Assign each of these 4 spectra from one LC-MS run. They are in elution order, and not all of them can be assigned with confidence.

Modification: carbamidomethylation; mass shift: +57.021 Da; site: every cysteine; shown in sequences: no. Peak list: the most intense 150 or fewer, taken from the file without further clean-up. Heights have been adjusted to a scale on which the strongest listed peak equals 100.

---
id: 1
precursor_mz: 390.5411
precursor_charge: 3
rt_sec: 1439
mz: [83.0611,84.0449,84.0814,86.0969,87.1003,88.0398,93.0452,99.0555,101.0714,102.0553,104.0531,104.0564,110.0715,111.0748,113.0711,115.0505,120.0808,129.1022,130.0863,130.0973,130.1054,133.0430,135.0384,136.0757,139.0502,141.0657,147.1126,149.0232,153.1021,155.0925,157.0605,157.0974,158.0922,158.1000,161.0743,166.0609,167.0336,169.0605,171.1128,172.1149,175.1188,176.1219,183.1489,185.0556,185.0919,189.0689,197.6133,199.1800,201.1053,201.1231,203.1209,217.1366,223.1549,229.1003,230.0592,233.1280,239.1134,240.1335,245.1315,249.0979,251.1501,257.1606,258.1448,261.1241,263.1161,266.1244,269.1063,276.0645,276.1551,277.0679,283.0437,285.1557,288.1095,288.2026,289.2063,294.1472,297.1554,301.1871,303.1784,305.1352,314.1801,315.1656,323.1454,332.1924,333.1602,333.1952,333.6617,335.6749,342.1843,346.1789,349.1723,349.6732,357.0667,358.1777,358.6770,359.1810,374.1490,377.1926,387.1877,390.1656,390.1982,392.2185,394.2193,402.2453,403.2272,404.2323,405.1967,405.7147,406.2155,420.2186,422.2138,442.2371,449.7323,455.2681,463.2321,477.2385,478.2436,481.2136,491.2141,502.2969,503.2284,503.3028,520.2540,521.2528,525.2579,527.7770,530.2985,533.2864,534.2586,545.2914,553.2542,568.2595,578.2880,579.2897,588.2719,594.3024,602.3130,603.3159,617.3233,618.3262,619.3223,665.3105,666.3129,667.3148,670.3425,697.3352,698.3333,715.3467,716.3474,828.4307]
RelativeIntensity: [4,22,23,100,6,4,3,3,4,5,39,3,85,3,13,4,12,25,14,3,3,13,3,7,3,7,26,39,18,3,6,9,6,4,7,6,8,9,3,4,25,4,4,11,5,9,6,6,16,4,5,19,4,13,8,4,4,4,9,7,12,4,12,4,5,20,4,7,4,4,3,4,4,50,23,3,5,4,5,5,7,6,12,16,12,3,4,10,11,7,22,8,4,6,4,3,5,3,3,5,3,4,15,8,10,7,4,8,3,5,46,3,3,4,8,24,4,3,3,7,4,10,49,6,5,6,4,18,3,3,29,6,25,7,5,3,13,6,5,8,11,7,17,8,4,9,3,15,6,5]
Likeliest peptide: PMIIHTGGTSR (99%)
Annotation:
imm(L/I)	86.0969
imm(L/I) 13C	87.1003
imm(M)	104.0531
imm(H)	110.0715
imm(H) 13C	111.0748
y1-NH3	158.0922
y1	175.1188
y1 13C	176.1219
a2	201.1053
b2	229.1003
b3	342.1843
y7-H2O++	349.1723
y7-H2O++ 13C	349.6732
y7++	358.1777
y7++ 13C	358.6770
y7++ 13C2	359.1810
y8-H2O++	405.7147
y8-H2O++ 13C	406.2155
y4	420.2186
b4	455.2681
y5	477.2385
y5 13C	478.2436
y10-H2O++	527.7770
y6	578.2880
y6 13C	579.2897
y7-H2O	697.3352
y7-H2O 13C	698.3333
y7	715.3467
y7 13C	716.3474
y8	828.4307

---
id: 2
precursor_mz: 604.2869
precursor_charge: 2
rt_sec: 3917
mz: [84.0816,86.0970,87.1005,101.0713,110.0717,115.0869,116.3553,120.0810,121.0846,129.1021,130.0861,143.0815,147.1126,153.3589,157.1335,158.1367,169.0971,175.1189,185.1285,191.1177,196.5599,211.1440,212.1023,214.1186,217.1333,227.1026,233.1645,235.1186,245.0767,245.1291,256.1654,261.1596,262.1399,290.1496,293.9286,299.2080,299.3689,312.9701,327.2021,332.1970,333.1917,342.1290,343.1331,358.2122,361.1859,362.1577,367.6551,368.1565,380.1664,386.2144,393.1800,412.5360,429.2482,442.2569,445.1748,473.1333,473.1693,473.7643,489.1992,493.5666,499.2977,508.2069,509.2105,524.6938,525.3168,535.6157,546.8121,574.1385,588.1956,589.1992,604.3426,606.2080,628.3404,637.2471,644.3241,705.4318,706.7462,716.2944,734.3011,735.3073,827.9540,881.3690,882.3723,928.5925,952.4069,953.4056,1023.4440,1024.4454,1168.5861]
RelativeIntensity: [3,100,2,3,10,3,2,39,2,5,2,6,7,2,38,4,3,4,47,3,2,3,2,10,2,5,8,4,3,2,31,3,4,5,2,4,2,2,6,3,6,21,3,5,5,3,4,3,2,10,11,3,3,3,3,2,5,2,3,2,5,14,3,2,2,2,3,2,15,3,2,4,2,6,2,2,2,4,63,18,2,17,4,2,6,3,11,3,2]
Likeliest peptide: IAAAFPEDMDK (75%) / other (25%)
Annotation:
imm(K-NH3)	84.0816
imm(L/I)	86.0970
imm(L/I) 13C	87.1005
int(AA-CO)	115.0869
imm(F)	120.0810
imm(F) 13C	121.0846
y1-H2O	129.1021
y1-NH3	130.0861
int(AA)	143.0815
y1	147.1126
a2	157.1335
a2 13C	158.1367
b2	185.1285
int(AAA)	214.1186
int(FP-CO)	217.1333
int(PE)	227.1026
int(ED)	245.0767
int(FP)	245.1291
b3	256.1654
y2	262.1399
int(AAF)	290.1496
a4	299.2080
b4	327.2021
int(PED)	342.1290
int(PED) 13C	343.1331
int(AAAF)	361.1859
y6++	367.6551
y6++ 13C	368.1565
y3	393.1800
int(PEDM)	473.1693
int(FPED)	489.1992
y4	508.2069
y4 13C	509.2105
int(PEDMD)	588.1956
int(PEDMD) 13C	589.1992
y5	637.2471
y6-H2O	716.2944
y6	734.3011
y6 13C	735.3073
y7	881.3690
y7 13C	882.3723
y8	952.4069
y8 13C	953.4056
y9	1023.4440
y9 13C	1024.4454

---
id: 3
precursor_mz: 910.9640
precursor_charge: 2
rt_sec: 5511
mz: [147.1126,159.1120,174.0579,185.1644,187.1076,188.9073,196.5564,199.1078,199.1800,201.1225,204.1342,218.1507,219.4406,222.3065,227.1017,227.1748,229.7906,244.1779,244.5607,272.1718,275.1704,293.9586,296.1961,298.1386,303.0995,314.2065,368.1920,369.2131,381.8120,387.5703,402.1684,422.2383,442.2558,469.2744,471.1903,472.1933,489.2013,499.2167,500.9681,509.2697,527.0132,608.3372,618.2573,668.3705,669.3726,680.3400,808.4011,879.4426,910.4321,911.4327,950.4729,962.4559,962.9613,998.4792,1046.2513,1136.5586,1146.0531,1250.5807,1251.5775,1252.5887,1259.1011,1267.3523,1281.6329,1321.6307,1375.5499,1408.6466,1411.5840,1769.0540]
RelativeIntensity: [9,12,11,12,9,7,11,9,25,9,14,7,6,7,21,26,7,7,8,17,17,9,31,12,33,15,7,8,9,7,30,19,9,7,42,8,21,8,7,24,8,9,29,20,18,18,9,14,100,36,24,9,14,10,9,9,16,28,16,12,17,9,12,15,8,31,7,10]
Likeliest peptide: ILSVSAN(deam)GQAAQFTMGPK (95%)
Annotation:
y1	147.1126
a2	199.1800
b2	227.1748
b3-H2O	296.1961
b3	314.2065
y6	680.3400
y7	808.4011
y8	879.4426
y9	950.4729
y12	1250.5807
y12 13C	1251.5775
y12 13C2	1252.5887
y14	1408.6466

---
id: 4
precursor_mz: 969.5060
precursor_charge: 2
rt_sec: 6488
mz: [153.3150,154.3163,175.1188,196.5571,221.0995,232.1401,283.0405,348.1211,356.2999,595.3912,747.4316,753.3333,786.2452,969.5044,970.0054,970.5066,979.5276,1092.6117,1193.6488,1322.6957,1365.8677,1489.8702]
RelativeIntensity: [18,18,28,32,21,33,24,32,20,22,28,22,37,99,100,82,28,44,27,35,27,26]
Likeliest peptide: KGGEMIETLTMGSTTLIR (90%)
Annotation:
y1	175.1188
y7	747.4316
precursor++	969.5044
precursor++ 13C	970.0054
precursor++ 13C2	970.5066
y9	979.5276
y10	1092.6117
y11	1193.6488
y12	1322.6957

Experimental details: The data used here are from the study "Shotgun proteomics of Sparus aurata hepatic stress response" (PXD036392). Organism(s): Sparus aurata. Label-free shotgun proteomics of gilthead seabream liver to characterise the hepatic stress response. Three separate trials (overcrowding, repeated net handling with air exposure, and hypoxia) each compared a control group with a challenged group in triplicate tanks, with two fish sampled per tank. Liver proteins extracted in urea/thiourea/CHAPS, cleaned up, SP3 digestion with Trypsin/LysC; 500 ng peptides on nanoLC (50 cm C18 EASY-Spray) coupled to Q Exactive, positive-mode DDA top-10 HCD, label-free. Experimental condition: material: liver; trial: hypoxia; time: 48 h. Digestion protease: trypsin. The mass spectrometer used for acquisition was Q Exactive.